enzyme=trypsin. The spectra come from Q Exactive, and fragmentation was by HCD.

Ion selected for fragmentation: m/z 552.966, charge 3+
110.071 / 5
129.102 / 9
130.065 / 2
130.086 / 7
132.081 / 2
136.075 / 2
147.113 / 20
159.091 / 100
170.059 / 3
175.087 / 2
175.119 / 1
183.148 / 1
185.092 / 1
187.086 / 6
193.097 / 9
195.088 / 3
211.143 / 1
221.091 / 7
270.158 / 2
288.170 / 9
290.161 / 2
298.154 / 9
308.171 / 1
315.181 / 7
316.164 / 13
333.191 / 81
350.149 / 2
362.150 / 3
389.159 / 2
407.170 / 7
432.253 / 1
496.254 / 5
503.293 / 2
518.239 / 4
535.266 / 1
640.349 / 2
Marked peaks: y1 +R = 175.119, y3 +GT = 333.191, y4 +V = 432.253, y5 +A = 503.293, y6 +H = 640.349, b2 +HG = 195.088, b3 +L = 308.171, y3-H2O = 315.181, y3-NH3 = 316.164, b3-H2O = 290.161, imm. H = 110.071
Candidate sequences:
* HGLPLIEDAAHAVGTR (0.90)
Share of listed intensity explained: 35%
Backbone bonds with an ion: 7 of 15
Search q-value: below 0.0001
Precursor neutral mass: 1655.876 Da
Stretches of unproven order: H1-G2, P4-A10, G14-T15